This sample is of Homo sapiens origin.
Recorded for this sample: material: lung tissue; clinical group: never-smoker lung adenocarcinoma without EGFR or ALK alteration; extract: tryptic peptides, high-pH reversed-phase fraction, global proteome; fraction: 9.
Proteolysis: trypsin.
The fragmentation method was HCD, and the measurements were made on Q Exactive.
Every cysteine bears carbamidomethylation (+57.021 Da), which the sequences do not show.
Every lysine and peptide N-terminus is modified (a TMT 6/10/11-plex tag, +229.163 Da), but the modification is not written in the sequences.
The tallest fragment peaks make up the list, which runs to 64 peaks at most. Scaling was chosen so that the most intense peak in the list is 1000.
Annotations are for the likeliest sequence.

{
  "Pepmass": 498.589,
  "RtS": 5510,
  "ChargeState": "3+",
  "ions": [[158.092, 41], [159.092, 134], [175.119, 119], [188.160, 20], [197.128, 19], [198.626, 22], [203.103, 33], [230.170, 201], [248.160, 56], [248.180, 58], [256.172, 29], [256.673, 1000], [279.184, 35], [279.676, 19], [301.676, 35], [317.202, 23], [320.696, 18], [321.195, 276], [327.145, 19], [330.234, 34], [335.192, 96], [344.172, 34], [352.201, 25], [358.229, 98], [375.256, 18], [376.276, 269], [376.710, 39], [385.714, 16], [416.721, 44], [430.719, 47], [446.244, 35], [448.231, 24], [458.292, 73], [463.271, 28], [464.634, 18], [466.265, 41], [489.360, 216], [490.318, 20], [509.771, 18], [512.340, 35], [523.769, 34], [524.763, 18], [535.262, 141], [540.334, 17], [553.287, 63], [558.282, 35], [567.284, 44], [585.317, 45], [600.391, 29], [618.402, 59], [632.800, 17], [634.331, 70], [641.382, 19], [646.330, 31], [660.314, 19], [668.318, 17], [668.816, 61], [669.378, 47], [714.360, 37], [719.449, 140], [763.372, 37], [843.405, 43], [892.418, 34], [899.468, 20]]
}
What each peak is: y1 (175.119) | y3 (448.231) | y4 (535.262) | y5 (634.331) | y6 (763.372) | y7 (892.418) | y8++ (524.763) | b1 (317.202) | b2 (446.244) | b3++ (301.676) | b5++ (430.719) | b7++ (523.769) | b8++ (567.284) | y1-NH3 (158.092) | y2-NH3 (344.172) | b3-NH3 (585.317) | b4-NH3 (714.360) | b5-NH3 (843.405) | b8-H2O++ (558.282) | imm. W (159.092) | tag ion (230.170)
Possible peptides:
- SEREEVSSWR (99%)
PTMs: only the fixed ones | Formula: C60[13C]4H101N18[15N]O22 | Calculated monoisotopic mass: 1492.7473 Da | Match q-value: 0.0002 | Taxon: Homo sapiens | Neutral mass: 1492.745 Da | Stretches of unproven order: none